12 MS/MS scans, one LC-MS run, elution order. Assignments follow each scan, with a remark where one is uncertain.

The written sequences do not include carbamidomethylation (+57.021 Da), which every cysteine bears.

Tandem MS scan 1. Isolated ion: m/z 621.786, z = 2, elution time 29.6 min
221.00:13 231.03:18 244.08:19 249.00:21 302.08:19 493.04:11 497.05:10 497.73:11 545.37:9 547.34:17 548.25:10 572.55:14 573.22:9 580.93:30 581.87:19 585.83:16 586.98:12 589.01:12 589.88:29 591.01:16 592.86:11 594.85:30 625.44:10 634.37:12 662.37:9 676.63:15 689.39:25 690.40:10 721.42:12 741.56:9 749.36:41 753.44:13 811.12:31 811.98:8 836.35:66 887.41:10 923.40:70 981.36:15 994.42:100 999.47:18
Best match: FTASSS[Formyl]SGM[Oxidation]VPK
P(correct): 0.40
Other possibilities: FTASSSS[Formyl]GM[Oxidation]VPK [0.30]; FTASS[Formyl]SSGM[Oxidation]VPK [0.20]
Peaks accounted for for the leading candidate:
994.42 → y10
923.40 → y9
836.35 → y8
749.36 → y7
249.00 → b2
302.08 → b3-H2O
244.08 → y2
999.47 → b10
231.03 → b2-H2O
547.34 → y5
981.36 → b10-H2O
753.44 → b8
221.00 → a2
634.37 → y6
497.73 → y10++

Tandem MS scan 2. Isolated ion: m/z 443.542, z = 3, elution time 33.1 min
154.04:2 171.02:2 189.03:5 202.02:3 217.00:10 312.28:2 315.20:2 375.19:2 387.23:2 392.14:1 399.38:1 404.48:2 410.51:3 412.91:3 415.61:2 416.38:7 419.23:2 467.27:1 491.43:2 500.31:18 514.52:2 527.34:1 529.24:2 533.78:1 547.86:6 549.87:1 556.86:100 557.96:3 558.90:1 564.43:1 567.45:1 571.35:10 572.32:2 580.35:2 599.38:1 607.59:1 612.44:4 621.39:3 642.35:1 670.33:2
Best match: SELDTIDS[Formyl]QHR
P(correct): 0.55
Other possibilities: SELDT[Formyl]IDSQHR [0.20]; none of these [0.25]
Peaks accounted for for the leading candidate:
556.86 → y9++
500.31 → y8++ or b9-H2O++
217.00 → b2
547.86 → y9-H2O++
189.03 → a2
612.44 → y10-H2O++
621.39 → y10++
670.33 → y5

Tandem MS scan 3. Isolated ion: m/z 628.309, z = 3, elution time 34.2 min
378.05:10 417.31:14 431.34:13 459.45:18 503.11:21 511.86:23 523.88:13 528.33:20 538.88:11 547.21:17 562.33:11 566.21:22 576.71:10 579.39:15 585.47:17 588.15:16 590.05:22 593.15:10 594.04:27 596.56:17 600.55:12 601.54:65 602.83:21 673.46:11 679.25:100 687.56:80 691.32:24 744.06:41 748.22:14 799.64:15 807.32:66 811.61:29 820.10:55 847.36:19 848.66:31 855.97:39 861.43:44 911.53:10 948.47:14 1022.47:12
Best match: TANKFEGLSQQASTS[Formyl]SAK
P(correct): 0.10
Other possibilities: TANKFEGLSQQASTSS[Formyl]AK [0.10]; TANKFEGLSQQAST[Formyl]SSAK [0.10]; TANKFEGLSQQAS[Formyl]TSSAK [0.05]; none of these [0.65]
Peaks accounted for for the leading candidate:
679.25 → y7
807.32 → y8
861.43 → b8
855.97 → y16++
691.32 → b6
511.86 → y10++
602.83 → b11++
748.22 → b7
948.47 → b9
431.34 → b8++
1022.47 → y10
562.33 → b5
538.88 → b10++

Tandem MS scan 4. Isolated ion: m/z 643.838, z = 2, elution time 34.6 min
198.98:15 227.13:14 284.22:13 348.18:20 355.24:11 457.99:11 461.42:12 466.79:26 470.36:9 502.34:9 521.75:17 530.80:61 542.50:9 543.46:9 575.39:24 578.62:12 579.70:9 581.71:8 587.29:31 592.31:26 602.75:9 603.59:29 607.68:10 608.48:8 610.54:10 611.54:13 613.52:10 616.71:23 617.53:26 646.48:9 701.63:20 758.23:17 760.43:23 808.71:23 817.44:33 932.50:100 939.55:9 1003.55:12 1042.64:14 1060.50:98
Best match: LLGAN[Deamidated]GNANINSK
P(correct): 0.99
Other possibilities: none found
Peaks accounted for:
932.50 → y9
1060.50 → y11
530.80 → y11++
817.44 → y8
587.29 → y12++
466.79 → y9++
575.39 → y5
760.43 → y7
348.18 → y3
227.13 → b2
284.22 → b3
1003.55 → y10
461.42 → y4
355.24 → b4
502.34 → y10++
646.48 → y6
470.36 → b5
939.55 → b10

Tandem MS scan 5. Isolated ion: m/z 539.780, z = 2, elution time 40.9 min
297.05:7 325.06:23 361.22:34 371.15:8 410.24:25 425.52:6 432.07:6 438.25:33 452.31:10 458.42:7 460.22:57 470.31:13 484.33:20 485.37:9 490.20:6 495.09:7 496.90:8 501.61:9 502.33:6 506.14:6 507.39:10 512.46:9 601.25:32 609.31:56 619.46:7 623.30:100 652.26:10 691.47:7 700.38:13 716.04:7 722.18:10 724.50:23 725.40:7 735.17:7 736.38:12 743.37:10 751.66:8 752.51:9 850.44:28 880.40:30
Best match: EVGGLYVAS[Formyl]R
P(correct): 0.90
Other possibilities: none found
Peaks accounted for:
623.30 → y5
460.22 → y4
361.22 → y3
438.25 → b5-H2O
601.25 → b6-H2O
850.44 → y8
325.06 → b4-H2O
700.38 → b7-H2O
736.38 → y6

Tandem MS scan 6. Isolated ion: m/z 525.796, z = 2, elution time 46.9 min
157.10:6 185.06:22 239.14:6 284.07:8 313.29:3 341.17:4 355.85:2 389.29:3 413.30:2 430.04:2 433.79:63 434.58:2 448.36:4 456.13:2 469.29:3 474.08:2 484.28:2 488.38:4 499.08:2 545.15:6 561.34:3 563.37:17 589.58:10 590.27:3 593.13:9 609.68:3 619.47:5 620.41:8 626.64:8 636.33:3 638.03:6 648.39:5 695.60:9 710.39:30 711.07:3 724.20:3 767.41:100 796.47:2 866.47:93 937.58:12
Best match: LAVGFS[Formyl]TTVK
P(correct): 0.85
Other possibilities: none of these [0.15]
Peaks accounted for:
767.41 → y7
866.47 → y8
433.79 → y8++
710.39 → y6
185.06 → b2
563.37 → y5
937.58 → y9
284.07 → b3
157.10 → a2
488.38 → b5
341.17 → b4
448.36 → y4
469.29 → y9++
313.29 → a4
355.85 → y6++

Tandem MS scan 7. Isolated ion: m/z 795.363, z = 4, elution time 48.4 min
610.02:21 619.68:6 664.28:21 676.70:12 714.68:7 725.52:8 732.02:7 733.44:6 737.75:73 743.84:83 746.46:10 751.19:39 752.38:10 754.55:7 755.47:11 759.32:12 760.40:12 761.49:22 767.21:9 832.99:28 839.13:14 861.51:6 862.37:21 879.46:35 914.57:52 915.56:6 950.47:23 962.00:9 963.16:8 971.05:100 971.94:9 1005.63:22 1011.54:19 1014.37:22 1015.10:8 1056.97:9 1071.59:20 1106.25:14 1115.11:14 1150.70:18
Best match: NRDEGSYQVDETRNYISNSAQSN[Deamidated]GTLMK
P(correct): 0.80
Other possibilities: none of these [0.20]
Peaks accounted for:
971.05 → b16++
743.84 → y20+++ or b19+++
914.57 → b15++
751.19 → y7
879.46 → y8
832.99 → b14++
950.47 → y9 or b8
1005.63 → b17-H2O++ or b27-H2O+++
1014.37 → b17++
862.37 → y8-NH3
664.28 → y6
1071.59 → b18++
1150.70 → b20++
1115.11 → b19++ or y20++
1106.25 → b19-H2O++ or y20-H2O++
752.38 → y7 iso1
962.00 → b16-H2O++ or b26-H2O+++
733.44 → y7-H2O
861.51 → y8-H2O
619.68 → y12++

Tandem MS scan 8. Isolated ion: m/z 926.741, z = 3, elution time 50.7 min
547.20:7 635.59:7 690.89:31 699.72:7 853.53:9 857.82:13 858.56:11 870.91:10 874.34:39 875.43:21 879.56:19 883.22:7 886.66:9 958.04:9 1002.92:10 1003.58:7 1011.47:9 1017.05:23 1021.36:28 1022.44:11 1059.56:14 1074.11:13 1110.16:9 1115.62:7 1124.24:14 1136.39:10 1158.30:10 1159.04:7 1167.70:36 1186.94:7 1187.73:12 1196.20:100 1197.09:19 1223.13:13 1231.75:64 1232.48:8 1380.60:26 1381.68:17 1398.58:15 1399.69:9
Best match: MGQAGS[Formyl]TISNSHAQPFDFPDDSQNAK
P(correct): 0.35
Other possibilities: MGQAGST[Formyl]ISNSHAQPFDFPDDSQNAK [0.35]; MGQAGSTIS[Formyl]NSHAQPFDFPDDSQNAK [0.10]; MGQAGSTISNS[Formyl]HAQPFDFPDDSQNAK [0.10]
Peaks accounted for for the leading candidate:
1196.20 → y22++
1231.75 → y23++
874.34 → y8
1167.70 → y21++
690.89 → y12++ or b14-H2O++
1021.36 → y9
1380.60 → y12
875.43 → y8 iso1
879.56 → b17++
1381.68 → y12 iso1
1398.58 → b14
1059.56 → y19++
1022.44 → y9 iso1
1136.39 → y10
1002.92 → y18++
1110.16 → y20++
1399.69 → b14 iso1
699.72 → b14++
883.22 → y25+++
547.20 → y5
1186.94 → y22-H2O++
635.59 → b13++

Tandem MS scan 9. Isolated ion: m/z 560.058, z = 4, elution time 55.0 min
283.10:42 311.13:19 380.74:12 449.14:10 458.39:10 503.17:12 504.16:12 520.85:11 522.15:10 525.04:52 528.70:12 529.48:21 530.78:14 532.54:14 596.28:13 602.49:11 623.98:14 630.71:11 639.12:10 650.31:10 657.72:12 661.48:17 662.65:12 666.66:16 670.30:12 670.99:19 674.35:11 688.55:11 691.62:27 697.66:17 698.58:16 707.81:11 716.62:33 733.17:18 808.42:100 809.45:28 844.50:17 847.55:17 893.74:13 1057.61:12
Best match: [Formyl]-HTGKPSGIFVKPINMVNLEK
P(correct): 0.35
Other possibilities: HT[Formyl]GKPSGIFVKPINMVNLEK [0.30]; HTGKPS[Formyl]GIFVKPINMVNLEK [0.20]; none of these [0.15]
Peaks accounted for for the leading candidate:
716.62 → y12++
691.62 → y19+++
529.48 → y9++
733.17 → y6
847.55 → y7
893.74 → y16++
596.28 → y16+++
1057.61 → y9
503.17 → y4
602.49 → y5

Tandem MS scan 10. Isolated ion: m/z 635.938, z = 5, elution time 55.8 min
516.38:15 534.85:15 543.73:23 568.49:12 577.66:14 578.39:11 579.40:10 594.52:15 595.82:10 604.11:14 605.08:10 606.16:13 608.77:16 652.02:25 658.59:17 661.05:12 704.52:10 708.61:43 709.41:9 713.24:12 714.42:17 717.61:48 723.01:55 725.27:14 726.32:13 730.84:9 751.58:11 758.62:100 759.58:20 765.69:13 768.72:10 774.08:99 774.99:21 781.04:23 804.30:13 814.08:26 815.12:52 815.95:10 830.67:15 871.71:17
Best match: RLEEQHAQQLSLLIAEQEREQEQLQK selected as M+1
P(correct): 0.90
Other possibilities: none found
Peaks accounted for:
758.62 → b19+++ or y12++
774.08 → b13++
723.01 → y11++
815.12 → y13++
717.61 → b12++
871.71 → y14++
830.67 → b14++
516.38 → y4
661.05 → b11++

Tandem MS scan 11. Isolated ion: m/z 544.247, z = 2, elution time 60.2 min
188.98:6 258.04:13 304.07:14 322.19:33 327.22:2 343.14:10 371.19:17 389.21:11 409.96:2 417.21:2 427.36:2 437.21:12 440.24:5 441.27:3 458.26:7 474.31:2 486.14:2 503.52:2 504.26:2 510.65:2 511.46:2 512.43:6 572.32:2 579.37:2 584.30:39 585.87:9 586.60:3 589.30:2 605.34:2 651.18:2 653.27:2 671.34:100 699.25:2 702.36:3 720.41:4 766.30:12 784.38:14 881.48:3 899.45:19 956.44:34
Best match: MGS[Formyl]ISFDFR
P(correct): 0.90
Other possibilities: none found
Peaks accounted for:
671.34 → y5
584.30 → y4
956.44 → y8
322.19 → y2
899.45 → y7
784.38 → y6
304.07 → b3
766.30 → b7
437.21 → y3
389.21 → a4
188.98 → b2
881.48 → y7-H2O
504.26 → b5
653.27 → y5-H2O
417.21 → b4

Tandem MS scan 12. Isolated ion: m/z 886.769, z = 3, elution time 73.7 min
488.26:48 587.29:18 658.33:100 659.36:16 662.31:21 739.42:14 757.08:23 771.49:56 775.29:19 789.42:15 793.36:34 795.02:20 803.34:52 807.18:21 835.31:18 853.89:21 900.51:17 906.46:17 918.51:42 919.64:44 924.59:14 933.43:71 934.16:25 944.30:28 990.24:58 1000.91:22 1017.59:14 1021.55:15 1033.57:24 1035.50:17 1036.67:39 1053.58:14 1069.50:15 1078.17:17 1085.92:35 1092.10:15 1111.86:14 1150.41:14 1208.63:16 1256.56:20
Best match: TTSADGFILFNS[Formyl]GDGNDFIAVELVK
P(correct): 0.35
Other possibilities: none of these [0.65]
Peaks accounted for:
658.33 → y6
933.43 → y17++
990.24 → y18++
771.49 → y7
803.34 → y15++
488.26 → y4
918.51 → y8
1036.67 → b20++
1085.92 → b21++
793.36 → b8
944.30 → b18++
1033.57 → y9
1000.91 → b19++
1256.56 → b24++
775.29 → b8-H2O
587.29 → y5
900.51 → y8-H2O
1035.50 → b10-H2O
906.46 → b9
659.36 → y6 iso1
1092.10 → y20++
1053.58 → b10
1150.41 → b22++ or b11-NH3
924.59 → y17-H2O++

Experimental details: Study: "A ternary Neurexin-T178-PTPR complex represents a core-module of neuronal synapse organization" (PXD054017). The study covers Mus musculus and Rattus norvegicus. Experimental condition: material: brain membrane fraction; treatment: affinity purification with anti-NRX3; method: Orbitrap Elite, CID top10. Digestion protease: trypsin. Expect fragment mass errors of up to 0.5 m/z.